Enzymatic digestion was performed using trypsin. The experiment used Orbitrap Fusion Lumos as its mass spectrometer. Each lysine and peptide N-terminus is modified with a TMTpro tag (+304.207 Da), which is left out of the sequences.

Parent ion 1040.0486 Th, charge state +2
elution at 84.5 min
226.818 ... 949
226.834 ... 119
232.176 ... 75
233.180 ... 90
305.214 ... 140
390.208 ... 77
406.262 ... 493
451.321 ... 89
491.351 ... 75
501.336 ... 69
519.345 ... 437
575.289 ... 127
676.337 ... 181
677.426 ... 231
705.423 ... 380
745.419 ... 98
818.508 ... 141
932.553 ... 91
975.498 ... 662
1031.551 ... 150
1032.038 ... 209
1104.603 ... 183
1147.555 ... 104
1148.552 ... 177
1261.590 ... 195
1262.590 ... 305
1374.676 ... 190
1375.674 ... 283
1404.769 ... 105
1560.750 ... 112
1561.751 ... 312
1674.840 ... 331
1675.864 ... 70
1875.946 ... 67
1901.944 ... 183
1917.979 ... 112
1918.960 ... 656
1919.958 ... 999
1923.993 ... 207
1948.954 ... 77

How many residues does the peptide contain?
Its length is 16 residues.

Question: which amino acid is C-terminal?
Arginine (R)

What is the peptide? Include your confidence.
TLWINGDWITGQGASR
Confidence: 99%

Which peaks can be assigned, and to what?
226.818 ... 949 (none)
226.834 ... 119 (none)
232.176 ... 75 (none)
233.180 ... 90 (none)
305.214 ... 140 (intact tag)
390.208 ... 77 (y4)
406.262 ... 493 (b1)
451.321 ... 89 (none)
491.351 ... 75 (a2)
501.336 ... 69 (b2-18)
519.345 ... 437 (b2)
575.289 ... 127 (y6)
676.337 ... 181 (y7)
677.426 ... 231 (a3)
705.423 ... 380 (b3)
745.419 ... 98 (none)
818.508 ... 141 (b4)
932.553 ... 91 (b5)
975.498 ... 662 (y9)
1031.551 ... 150 (none)
1032.038 ... 209 (none)
1104.603 ... 183 (b7)
1147.555 ... 104 (y11)
1148.552 ... 177 (none)
1261.590 ... 195 (y12)
1262.590 ... 305 (none)
1374.676 ... 190 (y13)
1375.674 ... 283 (y13 13C)
1404.769 ... 105 (none)
1560.750 ... 112 (y14)
1561.751 ... 312 (none)
1674.840 ... 331 (none)
1675.864 ... 70 (none)
1875.946 ... 67 (none)
1901.944 ... 183 (none)
1917.979 ... 112 (none)
1918.960 ... 656 (none)
1919.958 ... 999 (none)
1923.993 ... 207 (none)
1948.954 ... 77 (none)

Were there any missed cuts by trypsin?
No, none.

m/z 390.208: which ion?
At m/z 390.208 the ion is y4, which denotes the last 4 residues (GASR), charge 1+.

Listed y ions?
y4, y6, y7, y9, y11, y12, y13 and y14.